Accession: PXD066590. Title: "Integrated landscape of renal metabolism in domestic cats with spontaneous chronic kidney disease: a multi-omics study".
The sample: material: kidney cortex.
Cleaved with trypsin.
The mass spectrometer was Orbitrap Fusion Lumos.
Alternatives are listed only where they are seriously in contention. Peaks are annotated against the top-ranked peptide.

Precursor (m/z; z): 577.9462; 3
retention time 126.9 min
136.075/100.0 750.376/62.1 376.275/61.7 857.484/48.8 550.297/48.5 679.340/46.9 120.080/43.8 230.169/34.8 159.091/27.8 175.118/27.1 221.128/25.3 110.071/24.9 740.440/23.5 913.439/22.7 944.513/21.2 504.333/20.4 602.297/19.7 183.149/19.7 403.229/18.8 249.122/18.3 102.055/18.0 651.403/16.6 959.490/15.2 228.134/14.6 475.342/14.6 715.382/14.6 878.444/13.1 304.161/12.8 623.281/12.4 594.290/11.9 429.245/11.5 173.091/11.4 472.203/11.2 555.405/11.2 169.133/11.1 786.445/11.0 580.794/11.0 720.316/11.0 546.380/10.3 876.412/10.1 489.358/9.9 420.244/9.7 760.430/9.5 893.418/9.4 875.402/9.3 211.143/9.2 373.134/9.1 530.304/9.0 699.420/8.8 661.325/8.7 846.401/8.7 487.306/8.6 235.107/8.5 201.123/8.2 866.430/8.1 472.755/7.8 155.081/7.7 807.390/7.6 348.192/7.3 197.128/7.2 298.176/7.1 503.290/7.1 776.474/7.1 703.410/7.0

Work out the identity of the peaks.
y1 at 175.118, y2 at 304.161, y3 at 403.229, y4 at 550.297, y5 at 679.340, y6 at 750.376, y7 at 913.439, b2 at 249.122, b3 at 348.192, b6 at 720.316, y5-H2O at 661.325, a2 at 221.128, int QED at 373.134, int VQED at 472.203, E immonium at 102.055, F immonium at 120.080, Y immonium at 136.075

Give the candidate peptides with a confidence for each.
  TFVQEDVYAEFVER (prob. 99%)

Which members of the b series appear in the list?
b2, b3 and b6.

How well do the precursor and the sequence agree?
Error +0.9 ppm vs. calculated m/z 577.9457.